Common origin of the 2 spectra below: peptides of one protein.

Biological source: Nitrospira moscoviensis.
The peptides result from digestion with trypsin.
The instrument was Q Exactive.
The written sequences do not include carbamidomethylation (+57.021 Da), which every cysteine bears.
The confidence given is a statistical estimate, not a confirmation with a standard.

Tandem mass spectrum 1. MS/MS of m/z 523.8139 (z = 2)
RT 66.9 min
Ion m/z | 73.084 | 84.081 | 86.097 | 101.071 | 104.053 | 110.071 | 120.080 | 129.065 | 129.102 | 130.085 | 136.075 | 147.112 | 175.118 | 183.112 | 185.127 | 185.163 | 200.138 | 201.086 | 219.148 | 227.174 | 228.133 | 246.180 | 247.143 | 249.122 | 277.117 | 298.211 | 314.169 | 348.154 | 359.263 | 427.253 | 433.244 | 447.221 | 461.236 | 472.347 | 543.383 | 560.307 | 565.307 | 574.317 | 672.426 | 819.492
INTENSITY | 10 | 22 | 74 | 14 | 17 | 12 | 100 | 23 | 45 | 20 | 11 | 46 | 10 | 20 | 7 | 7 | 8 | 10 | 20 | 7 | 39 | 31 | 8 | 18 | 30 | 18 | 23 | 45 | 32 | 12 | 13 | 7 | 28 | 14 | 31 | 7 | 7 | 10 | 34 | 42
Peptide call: AGVFEAILVK (high, 99%)
Fragment annotation: 84.081 Imm-K-NH3, 86.097 Imm-L/I, 101.071 a2, 120.080 Imm-F, 129.065 b2, 129.102 y1-H2O, 130.085 y1-NH3, 147.112 y1, 185.127 int(AI), 200.138 a3, 201.086 int(EA), 219.148 int(VF-CO), 227.174 int(IL), 228.133 b3, 246.180 y2, 247.143 int(VF), 249.122 int(FE-CO), 277.117 int(FE), 298.211 int(AIL), 314.169 int(EAI), 348.154 int(FEA), 359.263 y3, 427.253 int(EAIL), 447.221 int(VFEA), 461.236 int(FEAI), 472.347 y4, 543.383 y5, 672.426 y6, 819.492 y7

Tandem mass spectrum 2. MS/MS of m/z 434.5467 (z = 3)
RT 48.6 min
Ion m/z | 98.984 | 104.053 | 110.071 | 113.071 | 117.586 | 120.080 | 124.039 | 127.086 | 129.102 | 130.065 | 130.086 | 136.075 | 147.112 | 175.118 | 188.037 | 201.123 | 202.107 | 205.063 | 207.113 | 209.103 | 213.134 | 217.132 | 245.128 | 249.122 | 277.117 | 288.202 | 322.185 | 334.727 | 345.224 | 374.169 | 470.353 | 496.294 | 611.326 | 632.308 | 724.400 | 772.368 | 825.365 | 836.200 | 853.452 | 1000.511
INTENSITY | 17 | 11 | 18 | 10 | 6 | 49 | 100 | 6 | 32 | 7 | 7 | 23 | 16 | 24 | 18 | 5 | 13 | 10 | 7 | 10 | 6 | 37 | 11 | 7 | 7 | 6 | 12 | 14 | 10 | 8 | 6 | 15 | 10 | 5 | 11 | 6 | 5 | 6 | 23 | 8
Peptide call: GM(ox)PFELDAHLR (high, 99%)
Fragment annotation: 104.053 Imm-M, 110.071 Imm-H, 120.080 Imm-F, 175.118 y1, 205.063 b2, 213.134 y3++, 288.202 y2, 322.185 int(AHL), 374.169 int(PFE), 496.294 y4, 611.326 y5, 724.400 y6, 853.452 y7, 1000.511 y8

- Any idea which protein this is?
  D-alanine aminotransferase (dat, A0A0K2GIU1).

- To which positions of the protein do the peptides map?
  GMPFELDAHLR (50-60), AGVFEAILVK (173-182).

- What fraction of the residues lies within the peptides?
  They cover 7% of the protein, 21 of its 288 residues.